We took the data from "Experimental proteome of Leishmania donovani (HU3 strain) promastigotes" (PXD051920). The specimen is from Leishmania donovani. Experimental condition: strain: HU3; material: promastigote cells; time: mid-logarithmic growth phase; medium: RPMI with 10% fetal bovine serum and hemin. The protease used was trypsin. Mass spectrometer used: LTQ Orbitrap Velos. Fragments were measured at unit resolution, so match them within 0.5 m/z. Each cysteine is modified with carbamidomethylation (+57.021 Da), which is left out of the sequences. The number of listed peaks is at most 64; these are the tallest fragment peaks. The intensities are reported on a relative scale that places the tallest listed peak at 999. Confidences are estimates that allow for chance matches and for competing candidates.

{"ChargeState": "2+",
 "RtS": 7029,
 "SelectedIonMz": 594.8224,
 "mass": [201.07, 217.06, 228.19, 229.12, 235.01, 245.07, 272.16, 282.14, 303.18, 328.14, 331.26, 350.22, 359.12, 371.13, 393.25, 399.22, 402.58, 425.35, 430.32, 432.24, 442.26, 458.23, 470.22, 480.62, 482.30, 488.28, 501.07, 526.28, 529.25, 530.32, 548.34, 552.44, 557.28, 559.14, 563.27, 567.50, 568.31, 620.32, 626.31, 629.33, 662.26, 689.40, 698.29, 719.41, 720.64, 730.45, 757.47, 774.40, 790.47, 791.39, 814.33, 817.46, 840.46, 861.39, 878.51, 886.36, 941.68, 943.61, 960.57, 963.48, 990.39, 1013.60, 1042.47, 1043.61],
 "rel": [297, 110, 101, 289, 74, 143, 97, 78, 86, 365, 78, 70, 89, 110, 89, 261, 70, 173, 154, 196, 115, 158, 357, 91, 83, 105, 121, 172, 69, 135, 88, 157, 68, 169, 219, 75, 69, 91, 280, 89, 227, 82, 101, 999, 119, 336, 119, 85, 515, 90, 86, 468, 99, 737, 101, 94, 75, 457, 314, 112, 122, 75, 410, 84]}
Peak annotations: 303.18 (y3); 432.24 (y4); 563.27 (y5); 662.26 (y6); 719.41 (y7); 790.47 (y8); 861.39 (y9); 960.57 (y10); 229.12 (b2); 328.14 (b3); 399.22 (b4); 470.22 (b5); 626.31 (b7); 757.47 (b8); 886.36 (b9); 1042.47 (b11); 228.19 (y2-H2O); 201.07 (a2); 371.13 (a4); 442.26 (a5); 791.39 (y8 isotope); 1043.61 (b11 isotope)
Match: DLVAAGVMEGVK (99%)
Modifications: none | Calculated mass: 1187.6220 Da | Precursor error: +6.9 ppm | Backbone bonds with an ion: 9 of 11 | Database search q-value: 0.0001 | Neutral mass: 1187.630 Da | Residues the ladder does not order: D1-L2, G10-V11